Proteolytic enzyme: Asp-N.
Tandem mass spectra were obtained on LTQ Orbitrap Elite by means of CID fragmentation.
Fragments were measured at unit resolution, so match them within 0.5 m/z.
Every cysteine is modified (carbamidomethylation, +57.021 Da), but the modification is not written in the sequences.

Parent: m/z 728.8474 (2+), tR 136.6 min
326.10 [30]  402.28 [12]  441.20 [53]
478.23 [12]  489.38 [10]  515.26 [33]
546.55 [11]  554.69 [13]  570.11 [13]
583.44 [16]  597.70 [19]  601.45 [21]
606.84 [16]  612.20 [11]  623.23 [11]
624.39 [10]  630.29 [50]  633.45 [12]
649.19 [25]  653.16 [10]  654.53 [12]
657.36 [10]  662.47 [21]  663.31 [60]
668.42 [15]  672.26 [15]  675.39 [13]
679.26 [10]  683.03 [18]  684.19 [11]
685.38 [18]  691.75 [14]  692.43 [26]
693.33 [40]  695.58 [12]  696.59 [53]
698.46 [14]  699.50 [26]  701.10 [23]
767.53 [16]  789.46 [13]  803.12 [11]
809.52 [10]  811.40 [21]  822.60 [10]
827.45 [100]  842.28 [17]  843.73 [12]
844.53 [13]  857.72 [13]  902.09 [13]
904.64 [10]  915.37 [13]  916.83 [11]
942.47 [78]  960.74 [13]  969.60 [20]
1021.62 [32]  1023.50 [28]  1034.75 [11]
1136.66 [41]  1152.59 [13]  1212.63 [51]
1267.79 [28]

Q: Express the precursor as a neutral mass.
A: 1455.680 Da, from (m/z − 1.00728) × 2.

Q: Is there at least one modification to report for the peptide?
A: Yes, it has acetylation on the N-terminus and oxidation on M1.

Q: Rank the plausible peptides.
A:
* (ac)-M(ox)DPIDPELNEIL (prob. 0.99)

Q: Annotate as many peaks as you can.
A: 402.28: b3; 515.26: b4; 583.44: y5-H2O; 601.45: y5; 612.20: b5-H2O; 630.29: b5; 809.52: y7-H2O; 827.45: y7; 942.47: y8; 969.60: b8; 1152.59: y10; 1212.63: b10; 1267.79: y11

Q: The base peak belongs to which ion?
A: Identity of m/z 827.45: y7 - the last 7 residues (PELNEIL), charge 1+.

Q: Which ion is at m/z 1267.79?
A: Identity of m/z 1267.79: y11 - the last 11 residues (DPIDPELNEIL), charge 1+.

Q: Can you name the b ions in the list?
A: b3, b4, b5, b8 and b10.

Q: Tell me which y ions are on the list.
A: y5, y7, y8, y10 and y11.